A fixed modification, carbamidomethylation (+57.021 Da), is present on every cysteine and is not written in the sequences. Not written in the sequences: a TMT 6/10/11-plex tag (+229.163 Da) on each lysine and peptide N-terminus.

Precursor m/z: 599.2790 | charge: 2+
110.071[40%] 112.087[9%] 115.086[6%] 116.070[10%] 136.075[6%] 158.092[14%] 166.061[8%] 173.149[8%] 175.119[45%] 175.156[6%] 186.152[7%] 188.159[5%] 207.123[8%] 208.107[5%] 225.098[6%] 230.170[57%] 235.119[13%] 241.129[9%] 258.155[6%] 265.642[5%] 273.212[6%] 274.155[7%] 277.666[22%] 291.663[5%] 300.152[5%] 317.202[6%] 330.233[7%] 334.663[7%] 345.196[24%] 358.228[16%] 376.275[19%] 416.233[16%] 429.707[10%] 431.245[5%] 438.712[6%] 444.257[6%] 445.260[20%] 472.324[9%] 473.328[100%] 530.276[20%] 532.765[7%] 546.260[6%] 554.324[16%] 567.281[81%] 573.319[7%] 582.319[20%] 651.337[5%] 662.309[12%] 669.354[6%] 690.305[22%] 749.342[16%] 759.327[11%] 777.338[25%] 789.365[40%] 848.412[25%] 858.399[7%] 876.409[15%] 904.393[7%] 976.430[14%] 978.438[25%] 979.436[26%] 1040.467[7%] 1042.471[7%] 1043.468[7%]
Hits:
  DANCSVM[Oxidation]R: 99%
Molecular formula: C43[13C]4H81N14[15N]O17S2
Calculated mass: 1196.5481 Da
Mass error: -3.9 ppm
Bond coverage: 7 of 7
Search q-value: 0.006
Measured neutral mass: 1196.543 Da
Residues whose order the peaks leave open: none
Peak labels:
mz,ion
567.281,precursor-CH4SO(2+)
230.170,intact tag
175.119,y1
789.365,y7-CH4SO
777.338,b5
848.412,a6
345.196,b1
690.305,b4
530.276,b3
416.233,b2
749.342,a5
876.409,b6
158.092,y1-NH3
662.309,a4
759.327,b5-H2O
112.087,immonium R-NH3
858.399,b6-H2O
444.257,y4-CH4SO
258.155,y2-CH4SO
317.202,a1

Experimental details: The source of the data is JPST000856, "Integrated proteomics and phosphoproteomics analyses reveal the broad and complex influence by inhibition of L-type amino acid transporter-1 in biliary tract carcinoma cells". Source species: Homo sapiens. Proteolysis: trypsin. Instrument | Q Exactive.